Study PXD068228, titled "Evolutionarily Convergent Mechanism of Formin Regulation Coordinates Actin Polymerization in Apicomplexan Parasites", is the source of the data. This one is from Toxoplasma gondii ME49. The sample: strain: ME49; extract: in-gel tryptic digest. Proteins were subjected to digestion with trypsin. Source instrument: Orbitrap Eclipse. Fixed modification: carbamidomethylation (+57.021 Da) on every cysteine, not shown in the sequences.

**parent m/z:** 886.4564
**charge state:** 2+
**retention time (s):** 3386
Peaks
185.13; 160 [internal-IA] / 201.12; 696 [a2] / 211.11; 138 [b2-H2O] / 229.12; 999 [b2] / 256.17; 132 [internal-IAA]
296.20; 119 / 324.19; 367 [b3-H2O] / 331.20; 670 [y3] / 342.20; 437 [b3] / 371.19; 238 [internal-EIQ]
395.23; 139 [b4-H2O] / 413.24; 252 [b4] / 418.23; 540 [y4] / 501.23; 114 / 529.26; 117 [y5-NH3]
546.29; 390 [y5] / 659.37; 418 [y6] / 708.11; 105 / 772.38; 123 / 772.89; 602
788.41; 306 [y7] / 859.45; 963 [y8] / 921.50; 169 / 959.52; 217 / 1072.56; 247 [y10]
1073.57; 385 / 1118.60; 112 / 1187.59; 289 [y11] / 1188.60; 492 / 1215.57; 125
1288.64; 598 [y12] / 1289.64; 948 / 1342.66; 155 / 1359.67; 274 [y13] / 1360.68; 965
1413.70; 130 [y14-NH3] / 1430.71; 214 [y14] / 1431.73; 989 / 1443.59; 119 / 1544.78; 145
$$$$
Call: EVIAATDNVAEIQSPSK
Match confidence: 0.99
Other candidates: none found
Mods: none; Matched intensity: 60%; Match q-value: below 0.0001; Taxon: Toxoplasma gondii; Order not fixed by the main ion series: E1-V2, N8-V9, P15-K17